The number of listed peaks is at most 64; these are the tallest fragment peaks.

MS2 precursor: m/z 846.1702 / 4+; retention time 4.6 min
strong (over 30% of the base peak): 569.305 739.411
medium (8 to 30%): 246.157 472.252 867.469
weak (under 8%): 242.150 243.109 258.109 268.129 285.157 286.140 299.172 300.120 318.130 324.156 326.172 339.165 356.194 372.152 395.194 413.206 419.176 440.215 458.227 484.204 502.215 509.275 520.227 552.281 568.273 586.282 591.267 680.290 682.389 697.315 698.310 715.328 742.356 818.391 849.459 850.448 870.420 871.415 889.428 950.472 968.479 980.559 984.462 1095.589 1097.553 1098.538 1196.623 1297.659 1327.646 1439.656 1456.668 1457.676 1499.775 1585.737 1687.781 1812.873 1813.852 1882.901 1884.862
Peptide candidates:
1) ETLNQEPRPDFEQNIATTTTDIQGLPPEAR - low, 50%
2) ETLNQEPRPDFEQNLATTTTDIQGLPPEAR - low, 50%
Precursor neutral mass: 3380.652 Da
Peak labels (first sequence): 242.15 internal IQ, 243.11 internal NQ, 246.16 y2, 258.11 internal QE, 285.16 y5^2, 299.17 internal NIA, 300.12 internal TTD-H2O, 318.13 internal TTD, 324.16 internal PPE, 326.17 b3-H2O, 356.19 internal LNQ, 372.15 internal NQE, 395.19 internal PPEA, 419.18 internal TTTD, 440.22 b4-H2O, 458.23 b4, 472.25 y4, 552.28 y5-NH3, 568.27 b5-H2O, 569.31 y5, 586.28 b5, 682.39 y6, 697.32 b6-H2O, 698.31 b6-NH3, 715.33 b6, 739.41 y7, 742.36 internal PRPDFE, 849.46 y8-H2O, 850.45 y8-NH3, 867.47 y8, 950.47 b8-H2O, 968.48 b8, 980.56 y9, 1095.59 y10, 1196.62 y11, 1327.65 b11, 1439.66 b12-NH3, 1456.67 b12, 1499.78 y14, 1882.90 b16

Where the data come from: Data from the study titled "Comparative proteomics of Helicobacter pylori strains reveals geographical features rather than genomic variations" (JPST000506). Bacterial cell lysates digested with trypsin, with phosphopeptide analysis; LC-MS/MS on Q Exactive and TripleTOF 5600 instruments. The sample: organism: Helicobacter pylori. The enzyme used for digestion was trypsin.